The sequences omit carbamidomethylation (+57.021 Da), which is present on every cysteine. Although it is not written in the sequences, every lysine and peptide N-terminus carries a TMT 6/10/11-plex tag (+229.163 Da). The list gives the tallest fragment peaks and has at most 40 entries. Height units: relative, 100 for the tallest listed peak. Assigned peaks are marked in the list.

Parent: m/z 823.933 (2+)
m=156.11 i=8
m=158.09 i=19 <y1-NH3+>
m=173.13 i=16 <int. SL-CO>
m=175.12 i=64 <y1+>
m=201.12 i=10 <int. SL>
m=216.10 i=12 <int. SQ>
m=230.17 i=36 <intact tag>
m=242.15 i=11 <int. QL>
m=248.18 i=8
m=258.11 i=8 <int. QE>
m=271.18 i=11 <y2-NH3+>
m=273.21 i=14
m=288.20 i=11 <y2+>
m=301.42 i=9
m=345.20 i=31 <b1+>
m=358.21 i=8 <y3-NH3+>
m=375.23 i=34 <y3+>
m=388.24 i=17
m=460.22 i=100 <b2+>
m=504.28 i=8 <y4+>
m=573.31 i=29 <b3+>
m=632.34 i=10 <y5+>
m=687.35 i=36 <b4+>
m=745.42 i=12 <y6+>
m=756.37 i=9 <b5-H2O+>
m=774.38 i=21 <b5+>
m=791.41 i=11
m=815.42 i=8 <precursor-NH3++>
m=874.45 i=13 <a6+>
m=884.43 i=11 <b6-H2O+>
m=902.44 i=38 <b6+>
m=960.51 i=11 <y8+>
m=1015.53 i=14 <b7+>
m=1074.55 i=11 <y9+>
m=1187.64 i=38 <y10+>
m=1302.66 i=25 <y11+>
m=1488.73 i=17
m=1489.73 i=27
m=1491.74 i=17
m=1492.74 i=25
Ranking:
1) DDLNSQLQESLR (0.99)
Elemental formula: C65[13C]4H116N19[15N]O26
Cleavages seen: 11 of 11
Measured neutral mass: 1645.851 Da
Residues the ladder does not order: none

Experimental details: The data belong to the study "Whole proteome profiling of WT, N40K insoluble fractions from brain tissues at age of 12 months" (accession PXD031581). Organism of origin: Mus musculus. Experimental condition: run type: fraction series; material: hippocampus; time: 12 months of age; extract: RIPA-insoluble fraction (8 M urea, 2% SDS); tmt mix: wild type and N40K transgenic; fraction: 28. The proteins underwent trypsin digestion. Acquisition: HCD on Q Exactive HF.